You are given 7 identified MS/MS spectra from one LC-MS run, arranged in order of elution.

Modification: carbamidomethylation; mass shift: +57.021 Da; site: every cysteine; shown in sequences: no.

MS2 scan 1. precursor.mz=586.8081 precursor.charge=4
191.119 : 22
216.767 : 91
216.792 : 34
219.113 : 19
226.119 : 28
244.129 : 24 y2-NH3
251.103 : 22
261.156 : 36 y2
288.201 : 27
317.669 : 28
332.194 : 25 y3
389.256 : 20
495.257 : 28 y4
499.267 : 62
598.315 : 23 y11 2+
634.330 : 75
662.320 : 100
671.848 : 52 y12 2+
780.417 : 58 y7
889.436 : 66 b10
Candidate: LKASSSGSNGIFATDKATIYANK [probable]

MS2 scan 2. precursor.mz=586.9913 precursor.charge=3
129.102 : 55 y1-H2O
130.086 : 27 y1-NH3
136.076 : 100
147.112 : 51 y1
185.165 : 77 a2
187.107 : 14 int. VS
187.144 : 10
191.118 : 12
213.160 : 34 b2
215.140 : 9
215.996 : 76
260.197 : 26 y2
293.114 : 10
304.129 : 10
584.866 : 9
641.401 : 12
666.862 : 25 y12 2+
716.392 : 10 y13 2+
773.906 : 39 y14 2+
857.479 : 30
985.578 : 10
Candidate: VLDVNTADERVSLSIK [probable]

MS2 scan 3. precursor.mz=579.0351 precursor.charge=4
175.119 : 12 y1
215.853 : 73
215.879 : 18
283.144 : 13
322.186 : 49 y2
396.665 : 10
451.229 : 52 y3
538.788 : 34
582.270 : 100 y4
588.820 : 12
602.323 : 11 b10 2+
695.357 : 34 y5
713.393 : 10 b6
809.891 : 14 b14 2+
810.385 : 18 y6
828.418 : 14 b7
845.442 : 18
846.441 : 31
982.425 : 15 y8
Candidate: LREEGKDYIVQDGDIMEFR [secure]

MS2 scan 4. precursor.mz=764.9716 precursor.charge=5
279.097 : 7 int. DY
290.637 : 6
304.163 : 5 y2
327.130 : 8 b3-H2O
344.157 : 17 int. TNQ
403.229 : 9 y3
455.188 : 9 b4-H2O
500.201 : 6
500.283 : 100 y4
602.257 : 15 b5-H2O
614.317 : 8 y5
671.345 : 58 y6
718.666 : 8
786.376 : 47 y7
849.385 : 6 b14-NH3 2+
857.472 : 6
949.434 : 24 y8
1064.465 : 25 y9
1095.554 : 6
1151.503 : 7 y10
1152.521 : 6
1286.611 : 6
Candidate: ETNQFMEIHDKELVVLTKDTAQVSDYDGNPVER [probable]

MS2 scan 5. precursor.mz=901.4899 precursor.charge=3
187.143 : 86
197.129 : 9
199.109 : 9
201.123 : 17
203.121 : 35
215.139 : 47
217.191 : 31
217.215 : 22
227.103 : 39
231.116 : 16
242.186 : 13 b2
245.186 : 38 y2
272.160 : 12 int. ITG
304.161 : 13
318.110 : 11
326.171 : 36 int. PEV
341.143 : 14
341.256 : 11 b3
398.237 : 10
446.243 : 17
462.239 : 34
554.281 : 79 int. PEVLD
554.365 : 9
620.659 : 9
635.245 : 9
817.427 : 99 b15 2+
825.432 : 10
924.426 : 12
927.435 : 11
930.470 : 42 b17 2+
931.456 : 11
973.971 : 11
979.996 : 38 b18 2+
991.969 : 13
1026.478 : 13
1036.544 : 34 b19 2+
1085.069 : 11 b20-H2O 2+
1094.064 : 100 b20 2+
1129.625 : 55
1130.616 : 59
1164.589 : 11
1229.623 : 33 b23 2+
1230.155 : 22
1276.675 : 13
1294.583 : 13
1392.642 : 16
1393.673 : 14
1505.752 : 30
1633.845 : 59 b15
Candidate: LKVFVGSEHTHAAQQPEVLDITGLI [probable]

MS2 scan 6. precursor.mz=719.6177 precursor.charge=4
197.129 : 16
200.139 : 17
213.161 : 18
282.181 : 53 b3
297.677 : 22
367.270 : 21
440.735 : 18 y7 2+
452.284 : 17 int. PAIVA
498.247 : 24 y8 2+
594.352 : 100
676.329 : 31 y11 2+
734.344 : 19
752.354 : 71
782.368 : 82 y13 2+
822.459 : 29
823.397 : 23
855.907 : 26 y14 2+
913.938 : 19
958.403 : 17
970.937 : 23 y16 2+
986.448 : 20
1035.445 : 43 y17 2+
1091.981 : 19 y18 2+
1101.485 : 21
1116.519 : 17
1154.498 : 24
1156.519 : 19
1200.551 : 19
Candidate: IPAIVAKLEDDFPDQLDDLESGYRR [probable]

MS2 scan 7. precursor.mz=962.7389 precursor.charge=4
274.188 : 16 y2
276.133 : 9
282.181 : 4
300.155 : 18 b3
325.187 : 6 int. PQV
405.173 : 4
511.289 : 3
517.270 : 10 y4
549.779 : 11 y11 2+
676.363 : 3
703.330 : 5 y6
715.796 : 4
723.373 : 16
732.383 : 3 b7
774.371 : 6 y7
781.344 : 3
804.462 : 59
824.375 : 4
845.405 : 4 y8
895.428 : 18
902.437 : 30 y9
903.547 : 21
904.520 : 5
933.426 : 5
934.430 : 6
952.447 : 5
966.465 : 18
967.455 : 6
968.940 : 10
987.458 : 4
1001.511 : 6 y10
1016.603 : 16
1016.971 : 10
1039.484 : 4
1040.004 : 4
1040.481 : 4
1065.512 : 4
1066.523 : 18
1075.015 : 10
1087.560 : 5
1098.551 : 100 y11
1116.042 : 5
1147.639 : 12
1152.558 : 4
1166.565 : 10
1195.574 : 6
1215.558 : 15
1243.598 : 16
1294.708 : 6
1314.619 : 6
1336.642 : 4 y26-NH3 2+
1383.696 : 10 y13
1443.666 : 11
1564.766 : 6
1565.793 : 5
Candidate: GELIFTAADIKGYANPQVSGYLGVWVPVGAAADQDVR [probable]

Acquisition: This sample is of Streptococcus mutans serotype C origin. Streptococcus mutans wild type and deletion mutants of sortase A and the 4'-phosphopantetheinyl transferase Sfp were compared. These runs are the proteomes of cytoplasmic membrane preparations from each strain. The design tests how the gene deletions change the membrane proteome. Sample conditions: material: cytoplasmic membrane; medium: Terleckyj defined medium; genotype: sfp deletion. The digest was prepared with trypsin. The data come from Q Exactive HF.